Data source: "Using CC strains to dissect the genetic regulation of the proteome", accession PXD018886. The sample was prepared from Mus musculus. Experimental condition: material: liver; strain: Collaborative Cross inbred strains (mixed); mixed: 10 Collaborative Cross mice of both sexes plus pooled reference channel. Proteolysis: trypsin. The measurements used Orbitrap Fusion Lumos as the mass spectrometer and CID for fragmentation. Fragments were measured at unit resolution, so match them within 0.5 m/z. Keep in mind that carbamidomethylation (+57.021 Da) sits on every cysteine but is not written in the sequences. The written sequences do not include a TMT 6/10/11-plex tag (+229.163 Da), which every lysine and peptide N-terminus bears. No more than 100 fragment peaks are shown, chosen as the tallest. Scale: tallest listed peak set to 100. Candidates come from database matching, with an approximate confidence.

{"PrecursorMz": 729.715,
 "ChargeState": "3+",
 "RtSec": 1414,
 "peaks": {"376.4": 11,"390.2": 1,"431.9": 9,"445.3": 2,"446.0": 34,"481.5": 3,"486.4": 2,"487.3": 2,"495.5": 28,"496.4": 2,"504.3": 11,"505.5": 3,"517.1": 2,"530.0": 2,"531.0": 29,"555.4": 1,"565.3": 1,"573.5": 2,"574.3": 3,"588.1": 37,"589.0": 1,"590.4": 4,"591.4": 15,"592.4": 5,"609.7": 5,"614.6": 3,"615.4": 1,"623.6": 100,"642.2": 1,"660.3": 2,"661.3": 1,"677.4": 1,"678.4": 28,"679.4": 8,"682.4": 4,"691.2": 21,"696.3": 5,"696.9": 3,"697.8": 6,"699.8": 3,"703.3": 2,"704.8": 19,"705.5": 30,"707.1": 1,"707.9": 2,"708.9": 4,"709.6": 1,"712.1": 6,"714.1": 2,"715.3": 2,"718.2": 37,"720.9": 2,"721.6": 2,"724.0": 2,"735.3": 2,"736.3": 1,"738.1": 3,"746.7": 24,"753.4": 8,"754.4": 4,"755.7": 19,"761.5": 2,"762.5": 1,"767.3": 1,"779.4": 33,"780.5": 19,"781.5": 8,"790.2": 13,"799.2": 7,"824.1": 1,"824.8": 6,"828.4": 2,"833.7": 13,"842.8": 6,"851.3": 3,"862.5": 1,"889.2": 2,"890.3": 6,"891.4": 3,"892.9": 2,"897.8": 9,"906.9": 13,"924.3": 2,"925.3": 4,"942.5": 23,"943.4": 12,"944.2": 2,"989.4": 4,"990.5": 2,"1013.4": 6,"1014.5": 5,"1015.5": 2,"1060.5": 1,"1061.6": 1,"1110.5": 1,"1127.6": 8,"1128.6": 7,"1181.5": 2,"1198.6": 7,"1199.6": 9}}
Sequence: CLSYHVANAYTSSQK - secure, 99%
Modified residues: only the fixed ones
Intensity explained: 63%
Cleavages seen: 12 of 14
Assigned peaks: b9++ 623.6, b8++ 588.1, y11++ 718.2, b5++ 446.0, y5 779.4, b7++ 531.0, b6++ 495.5, y4 678.4, y6 942.5, y5 isotope 780.5, b11++ 755.7, b10++ 704.8, y3 591.4, b14++ 906.9, y6 isotope 943.4, y2 504.3, y8 1127.6, b4 753.4, y4 isotope 679.4, y9 1198.6, y8 isotope 1128.6, y3 isotope 592.4, b3 590.4, b4 isotope 754.4, b6 989.4, y2 isotope 505.5, b6 isotope 990.5